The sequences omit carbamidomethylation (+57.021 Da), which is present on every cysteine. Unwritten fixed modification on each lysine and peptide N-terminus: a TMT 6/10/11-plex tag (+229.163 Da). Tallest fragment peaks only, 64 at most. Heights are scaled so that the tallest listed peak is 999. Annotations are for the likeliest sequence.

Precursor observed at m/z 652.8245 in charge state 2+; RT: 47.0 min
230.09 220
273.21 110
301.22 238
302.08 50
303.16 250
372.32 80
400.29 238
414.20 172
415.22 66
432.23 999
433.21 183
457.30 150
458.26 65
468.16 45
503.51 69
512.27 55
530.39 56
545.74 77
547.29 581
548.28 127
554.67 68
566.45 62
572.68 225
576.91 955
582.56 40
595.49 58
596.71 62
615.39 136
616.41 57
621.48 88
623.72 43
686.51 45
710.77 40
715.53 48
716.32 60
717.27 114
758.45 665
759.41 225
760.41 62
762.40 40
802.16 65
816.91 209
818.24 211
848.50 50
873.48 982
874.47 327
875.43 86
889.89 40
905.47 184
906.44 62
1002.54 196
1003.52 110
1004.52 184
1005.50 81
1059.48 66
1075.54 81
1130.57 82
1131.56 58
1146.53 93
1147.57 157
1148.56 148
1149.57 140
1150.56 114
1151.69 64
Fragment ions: y3 = 303.16, y4 = 432.23, y5 = 547.29, y7 = 848.50, y8 = 905.47, y9 = 1004.52, b1 = 301.22, b2 = 400.29, b3 = 457.30, b5 = 758.45, b6 = 873.48, b7 = 1002.54, b8 = 1059.48, b9 = 1130.57, y4-H2O = 414.20, a1 = 273.21, a2 = 372.32, a4 = 615.39, y4 isotope = 433.21, y5 isotope = 548.28, b5 isotope = 759.41, b6 isotope = 874.47, y8 isotope = 906.44, b7 isotope = 1003.52, y9 isotope = 1005.50, b9 isotope = 1131.56
Possible identities:
1) AVGWDDEGAR, probability 99%
Formula: C53[13C]4H86N15[15N]O19
Calculated monoisotopic mass: 1303.6360 Da
Precursor mass error: -1.2 ppm
Intensity explained: 61%
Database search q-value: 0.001
From protein: Malate dehydrogenase (PECAL_2P29950, A0A8J2SMG9)
Protein's organism: Pelagomonas calceolata
Neutral mass: 1303.634 Da

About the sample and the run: The sample material stems from Pelagomonas calceolata. Experimental condition: strain: CCMP1756; material: cells; medium: Aquil synthetic seawater; mixed conditions: iron replete, deplete and resupply at high and low light, day and night, plus pooled reference; fraction: 10. Enzymatic digestion was performed using trypsin. The peptide ions were fragmented by CID; the mass spectrometer was LTQ Orbitrap Velos. Fragment tolerance: 0.5 m/z.